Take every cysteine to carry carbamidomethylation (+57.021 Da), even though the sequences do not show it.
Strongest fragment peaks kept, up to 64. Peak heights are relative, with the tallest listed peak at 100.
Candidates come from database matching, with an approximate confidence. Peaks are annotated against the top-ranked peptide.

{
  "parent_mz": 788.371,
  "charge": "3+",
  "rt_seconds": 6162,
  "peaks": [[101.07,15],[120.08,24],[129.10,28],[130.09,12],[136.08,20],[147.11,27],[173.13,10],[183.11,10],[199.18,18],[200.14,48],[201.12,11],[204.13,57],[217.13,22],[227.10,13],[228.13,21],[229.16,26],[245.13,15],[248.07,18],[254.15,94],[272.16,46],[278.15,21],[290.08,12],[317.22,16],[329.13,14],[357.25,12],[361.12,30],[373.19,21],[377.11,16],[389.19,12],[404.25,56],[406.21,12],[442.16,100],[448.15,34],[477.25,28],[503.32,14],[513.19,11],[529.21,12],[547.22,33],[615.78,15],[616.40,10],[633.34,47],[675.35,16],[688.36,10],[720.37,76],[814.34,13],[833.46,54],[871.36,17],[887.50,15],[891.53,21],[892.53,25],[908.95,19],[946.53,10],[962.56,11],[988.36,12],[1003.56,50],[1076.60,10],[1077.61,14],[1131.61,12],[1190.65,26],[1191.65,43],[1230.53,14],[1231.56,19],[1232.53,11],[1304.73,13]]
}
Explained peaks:
mz,ion
147.11,y1 +K
278.15,y2 +M
406.21,y3 +Q
477.25,y4 +A
633.34,y6 +GV
720.37,y7 +S
833.46,y8 +L
946.53,y9 +L
1003.56,y10 +G
1131.61,y11 +Q
908.95,y18²⁺
547.22,b5
988.36,b10
129.10,y1-H2O
130.09,y1-NH3
389.19,y3-NH3
329.13,b3-H2O
529.21,b5-H2O
228.13,int(GVA)
361.12,int(CEA)
373.19,int(PFQ)
377.11,int(SCE)
442.16,int(PGDGD)
448.15,int(SCEA)
101.07,immonium Q
120.08,immonium F
Leading candidate: VSCEAPGDGDPFQGLLSGVAQMK (99%)
Mods: only the fixed ones
Calculated monoisotopic mass: 2362.0933 Da
Intensity explained: 47%
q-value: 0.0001
From protein: EKC/KEOPS complex subunit GON7 (GON7, Q9BXV9)
Protein positions: 19-41
Observed mass: 2362.091 Da
Probably co-isolated: ASLINNAFQLVSIGK [z=2] - y2 204.13, b3 272.16, y3 317.22, y6 616.40, y8 891.53, y9 962.56, y10 1076.60, y11 1190.65

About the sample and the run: Species in the dataset: Homo sapiens and Mus musculus. Experimental condition: material: pancreatic islets. The sample was digested using trypsin. Instrument = Q Exactive; fragmentation = HCD.